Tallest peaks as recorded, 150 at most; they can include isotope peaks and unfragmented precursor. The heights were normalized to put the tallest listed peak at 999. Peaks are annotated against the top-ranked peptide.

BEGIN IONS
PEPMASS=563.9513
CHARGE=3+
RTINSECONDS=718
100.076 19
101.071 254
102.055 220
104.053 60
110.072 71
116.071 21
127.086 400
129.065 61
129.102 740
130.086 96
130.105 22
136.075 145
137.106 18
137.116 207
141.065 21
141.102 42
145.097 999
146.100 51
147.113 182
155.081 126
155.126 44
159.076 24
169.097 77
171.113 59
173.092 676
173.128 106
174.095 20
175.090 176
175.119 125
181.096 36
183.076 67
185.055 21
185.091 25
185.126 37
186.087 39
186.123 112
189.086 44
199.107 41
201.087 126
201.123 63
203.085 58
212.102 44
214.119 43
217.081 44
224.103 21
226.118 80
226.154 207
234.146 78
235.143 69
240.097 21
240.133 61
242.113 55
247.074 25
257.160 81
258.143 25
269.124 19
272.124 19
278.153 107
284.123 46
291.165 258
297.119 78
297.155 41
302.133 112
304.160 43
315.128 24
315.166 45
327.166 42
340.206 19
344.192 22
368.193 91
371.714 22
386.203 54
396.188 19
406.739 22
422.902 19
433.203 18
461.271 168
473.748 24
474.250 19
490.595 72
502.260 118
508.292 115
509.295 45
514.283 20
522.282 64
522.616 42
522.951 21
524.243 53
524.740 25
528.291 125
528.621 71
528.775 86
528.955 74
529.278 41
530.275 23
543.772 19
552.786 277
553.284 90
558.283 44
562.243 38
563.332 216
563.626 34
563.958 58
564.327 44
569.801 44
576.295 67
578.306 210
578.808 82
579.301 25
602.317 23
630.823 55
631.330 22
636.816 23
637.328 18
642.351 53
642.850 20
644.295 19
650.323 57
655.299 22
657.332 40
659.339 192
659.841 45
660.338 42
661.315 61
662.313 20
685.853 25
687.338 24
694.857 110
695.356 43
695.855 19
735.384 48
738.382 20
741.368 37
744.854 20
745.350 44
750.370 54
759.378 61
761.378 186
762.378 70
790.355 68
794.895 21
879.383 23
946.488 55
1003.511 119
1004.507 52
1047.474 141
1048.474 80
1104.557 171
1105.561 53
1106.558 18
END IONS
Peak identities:
| m/z | ion |
|---|---|
| 147.113 | y1 +K |
| 234.146 | y2 +S |
| 291.165 | y3 +G |
| 461.271 | y5 +GI |
| 576.295 | y6 +D |
| 761.378 | y8 +GQ |
| 946.488 | y9 +K[+57.0215] |
| 473.748 | y9++ |
| 1003.511 | y10 +G |
| 502.260 | y10++ |
| 1104.557 | y11 +T |
| 552.786 | y11++ |
| 602.317 | y12++ +V |
| 630.823 | y13++ +G |
| 659.339 | y14++ +G |
| 694.857 | y15++ +A |
| 759.378 | y16++ +E |
| 794.895 | y17++ +A |
| 173.092 | b2 +TA |
| 302.133 | b3 +E |
| 687.338 | b8 |
| 129.102 | y1-H2O |
| 130.086 | y1-NH3 |
| 543.772 | y11-H2O++ |
| 685.853 | y15-H2O++ |
| 750.370 | y16-H2O++ |
| 155.081 | b2-H2O |
| 284.123 | b3-H2O |
| 145.097 | a2 |
| 558.283 | parent-NH3+++ |
| 129.065 | int AG |
| 141.065 | int TG-H2O |
| 159.076 | int TG |
| 171.113 | int GI |
| 173.128 | int VT-CO |
| 183.076 | int AE-H2O |
| 186.087 | int GQ |
| 201.087 | int AE |
| 201.123 | int VT |
| 214.119 | int GGV |
| 240.133 | int GVT-H2O |
| 258.143 | int GVT |
| 272.124 | int AEA |
| 315.128 | int EAGG |
| 315.166 | int GGVT |
| 344.192 | int TGK[+57.0215] |
| 101.071 | Imm-Q |
| 102.055 | Imm-E |
| 130.105 | y1-H2O iso1 |
| 146.100 | a2 iso1 |
| 174.095 | b2 iso1 |
| 474.250 | y9++ iso1 |
| 553.284 | y11++ iso1 |
| 631.330 | y13++ iso1 |
| 659.841 | y14++ iso1 |
| 660.338 | y14++ iso2 |
| 695.356 | y15++ iso1 |
| 695.855 | y15++ iso2 |
| 762.378 | y8 iso1 |
| 1004.507 | y10 iso1 |
| 1105.561 | y11 iso1 |
| 1106.558 | y11 iso2 |
Possible peptides:
  TAEAGGVTGK[+57.0215]GQDGIGSK (likely, 75%)
Neutral mass: 1688.832 Da

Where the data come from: Source species: Homo sapiens. Digestion protease: trypsin. The instrument was Q Exactive, and the fragmentation method was HCD.